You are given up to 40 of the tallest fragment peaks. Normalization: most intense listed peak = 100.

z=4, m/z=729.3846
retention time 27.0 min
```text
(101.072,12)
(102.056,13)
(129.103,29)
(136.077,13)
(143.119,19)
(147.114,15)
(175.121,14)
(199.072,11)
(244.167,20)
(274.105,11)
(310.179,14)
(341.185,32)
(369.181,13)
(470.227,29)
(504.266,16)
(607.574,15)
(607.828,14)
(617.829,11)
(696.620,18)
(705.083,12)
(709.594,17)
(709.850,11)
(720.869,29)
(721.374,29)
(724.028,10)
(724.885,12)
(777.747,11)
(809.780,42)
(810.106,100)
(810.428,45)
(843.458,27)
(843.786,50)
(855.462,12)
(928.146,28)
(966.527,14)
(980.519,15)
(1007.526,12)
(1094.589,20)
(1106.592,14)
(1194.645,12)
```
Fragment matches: 147.114 -> y1 +K, 310.179 -> y2 +Y, 1094.589 -> y9, 980.519 -> y17++, 809.780 -> y21+++, 843.458 -> y22+++ +T, 274.105 -> b3 +ESG, 129.103 -> y1-H2O, 199.072 -> b2-H2O, 369.181 -> b4-H2O, 470.227 -> b5-H2O, 102.056 -> a1, 724.885 -> prec-H2O++++, 101.072 -> Imm-Q, 136.077 -> Imm-Y, 843.786 -> y22+++ 13C
Peptide matches:
- ESGITPVDRPEVDVVQVEDGKELIYK, probability 60%
- something unlisted, probability 40%

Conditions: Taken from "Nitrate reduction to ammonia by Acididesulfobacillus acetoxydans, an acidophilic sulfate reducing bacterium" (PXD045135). The specimen is from Acididesulfobacillus acetoxydans. Experimental condition: strain: DSM 29876; material: cells; medium: anoxic basal medium with glycerol and yeast extract; time: mid-exponential phase; treatment: sulfate as electron acceptor (20 mM sulfate). Proteins were cut into peptides with trypsin. Instrument used: Orbitrap Exploris 480. Fragmentation used: HCD.